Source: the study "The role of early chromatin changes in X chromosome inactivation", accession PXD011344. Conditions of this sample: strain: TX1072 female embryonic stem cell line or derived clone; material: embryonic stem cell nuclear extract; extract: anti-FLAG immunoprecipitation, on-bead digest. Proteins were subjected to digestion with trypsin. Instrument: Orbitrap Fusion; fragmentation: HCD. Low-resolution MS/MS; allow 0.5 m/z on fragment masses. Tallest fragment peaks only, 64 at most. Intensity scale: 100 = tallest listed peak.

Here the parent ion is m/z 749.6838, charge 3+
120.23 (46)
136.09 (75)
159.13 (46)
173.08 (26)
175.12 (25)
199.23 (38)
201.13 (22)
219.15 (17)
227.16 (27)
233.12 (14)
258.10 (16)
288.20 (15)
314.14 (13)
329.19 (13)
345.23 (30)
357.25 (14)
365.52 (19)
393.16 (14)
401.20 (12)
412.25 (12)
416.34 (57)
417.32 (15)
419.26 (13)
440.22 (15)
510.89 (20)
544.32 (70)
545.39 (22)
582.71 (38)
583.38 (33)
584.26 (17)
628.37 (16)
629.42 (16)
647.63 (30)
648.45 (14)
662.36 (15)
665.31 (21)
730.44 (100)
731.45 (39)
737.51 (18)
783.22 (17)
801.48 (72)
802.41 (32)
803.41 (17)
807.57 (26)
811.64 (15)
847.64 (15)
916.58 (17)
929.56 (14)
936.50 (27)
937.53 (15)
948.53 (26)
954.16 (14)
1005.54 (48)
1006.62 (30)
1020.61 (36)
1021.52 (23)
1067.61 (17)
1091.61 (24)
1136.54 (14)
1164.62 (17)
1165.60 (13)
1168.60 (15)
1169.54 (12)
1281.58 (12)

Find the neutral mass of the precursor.
2246.030 Da, from (m/z − 1.00728) × 3.

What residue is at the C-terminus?
R = arginine.

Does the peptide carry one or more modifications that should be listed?
No reportable modification.

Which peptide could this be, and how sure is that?
YDGTVAEVEDYGFAWQAGLR
Confidence: confident
Close rivals: nothing close

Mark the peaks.
175.12	y1
288.20	y2
345.23	y3
416.34	y4
544.32	y5
730.44	y6
801.48	y7
401.20	y7++
948.53	y8
1005.54	y9
1168.60	y10
916.58	b16++
419.26	b4-H2O
1281.58	b12-H2O
936.50	a9
120.23	imm F
136.09	imm Y
159.13	imm W
417.32	y4 isotope
545.39	y5 isotope
731.45	y6 isotope
802.41	y7 isotope
1006.62	y9 isotope
1169.54	y10 isotope

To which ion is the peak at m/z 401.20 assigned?
The ion y7++ accounts for m/z 401.20: the last 7 residues (AWQAGLR), charge 2+.